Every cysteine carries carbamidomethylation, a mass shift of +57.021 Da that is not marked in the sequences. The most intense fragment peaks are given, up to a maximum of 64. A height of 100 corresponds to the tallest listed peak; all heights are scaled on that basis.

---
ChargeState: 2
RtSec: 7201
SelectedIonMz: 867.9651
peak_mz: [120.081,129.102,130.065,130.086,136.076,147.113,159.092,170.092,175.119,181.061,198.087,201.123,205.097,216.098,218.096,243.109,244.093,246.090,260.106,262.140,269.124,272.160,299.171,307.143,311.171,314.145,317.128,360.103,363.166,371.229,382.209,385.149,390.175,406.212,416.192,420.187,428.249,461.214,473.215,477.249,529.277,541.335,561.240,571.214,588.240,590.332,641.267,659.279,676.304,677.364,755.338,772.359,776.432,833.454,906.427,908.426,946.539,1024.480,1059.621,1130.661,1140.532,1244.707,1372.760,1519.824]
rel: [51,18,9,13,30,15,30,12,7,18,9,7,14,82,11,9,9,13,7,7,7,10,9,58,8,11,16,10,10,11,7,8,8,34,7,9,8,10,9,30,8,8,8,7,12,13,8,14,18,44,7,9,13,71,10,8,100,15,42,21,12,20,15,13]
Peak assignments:
  946.54 y9
  216.10 b2
  833.45 y8
  307.14 y2
  120.08 immonium F
  677.36 y6
  1059.62 y10
  406.21 y3
  477.25 y4
  1130.66 y11
  1244.71 y12
  129.10 y1-H2O
  676.30 b7
  1372.76 y14
  147.11 y1
  205.10 int. FG
  659.28 b7-NH3
  1519.82 y15
  776.43 y7
  130.09 y1-NH3
  590.33 y5
  588.24 b6-NH3
  314.15 int. GANA
  371.23 int. VSLA
  363.17 b3
  272.16 int. SLA
  473.22 b5-H2O
  299.17 int. NAI
  243.11 int. GAN
  198.09 b2-H2O
  420.19 b4
  772.36 b8-NH3
  390.18 int. FGAN
  260.11 int. VC
  201.12 int. SL
ID: SQFGANAILGVSLAVCK
Certainty: very strong
Mods: only the fixed ones; Calculated mass: 1733.9134 Da; Mass error: +1.3 ppm; Explained intensity: 72%

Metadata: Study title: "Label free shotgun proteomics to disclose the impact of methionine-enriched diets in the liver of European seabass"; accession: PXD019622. Species of origin: Dicentrarchus labrax. Sample details: material: liver; time: 85 days of feeding. Proteins were digested with trypsin. Recorded on Q Exactive.